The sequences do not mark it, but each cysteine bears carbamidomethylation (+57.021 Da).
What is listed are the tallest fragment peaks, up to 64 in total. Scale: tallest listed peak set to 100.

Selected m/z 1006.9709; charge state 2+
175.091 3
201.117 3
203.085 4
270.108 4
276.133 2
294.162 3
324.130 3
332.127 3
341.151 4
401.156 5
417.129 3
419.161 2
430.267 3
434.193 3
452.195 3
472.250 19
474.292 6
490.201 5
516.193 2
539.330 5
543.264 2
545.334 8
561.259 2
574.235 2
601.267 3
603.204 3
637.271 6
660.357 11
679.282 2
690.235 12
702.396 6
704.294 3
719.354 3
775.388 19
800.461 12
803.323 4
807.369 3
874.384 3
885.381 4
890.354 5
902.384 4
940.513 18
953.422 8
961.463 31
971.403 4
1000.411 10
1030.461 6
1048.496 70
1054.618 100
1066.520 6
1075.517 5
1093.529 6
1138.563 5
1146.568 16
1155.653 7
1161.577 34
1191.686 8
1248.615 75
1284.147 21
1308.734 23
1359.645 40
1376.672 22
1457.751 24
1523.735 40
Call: AMESAFQSLSWDDADVLK - 99%
Mods: none; Formula: C88H133N21O31S; Monoisotopic mass: 2011.9197 Da; Mass error: +3.7 ppm; Cleavages seen: 13 of 17; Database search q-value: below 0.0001; From protein: ATPTG10-like domain-containing protein (BN1205_030960, B9PZM9); Location: 43-60; Organism: Toxoplasma gondii; Observed mass: 2011.927 Da; Stretches of unproven order: A1-M2, D15-K18
Matched peaks: 175.091 [a_2]; 203.085 [b_2]; 276.133 [int FQ]; 332.127 [b_3]; 417.129 [int DDAD]; 419.161 [b_4]; 474.292 [y_4]; 490.201 [b_5]; 545.334 [y_5]; 637.271 [b_6]; 660.357 [y_6]; 775.388 [y_7]; 961.463 [y_8]; 1048.496 [y_9]; 1161.577 [y_10]; 1248.615 [y_11]; 1359.645 [y_12-17]; 1376.672 [y_12]; 1523.735 [y_13]

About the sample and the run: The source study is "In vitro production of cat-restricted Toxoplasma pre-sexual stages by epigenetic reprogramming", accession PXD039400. Organisms in this study: Homo sapiens and Toxoplasma gondii RH. Conditions of this sample: strain: RH AP2XII-1 mAID / AP2XI-2 mAID; material: infected human foreskin fibroblast cells; genotype: AP2XII-1 and AP2XI-2 conditional double knockdown (auxin-inducible degron); treatment: indole-3-acetic acid (AP2 depletion); time: 48 h; medium: DMEM with 10% fetal bovine serum. The proteins were cleaved with trypsin. Data acquired on Q Exactive HF.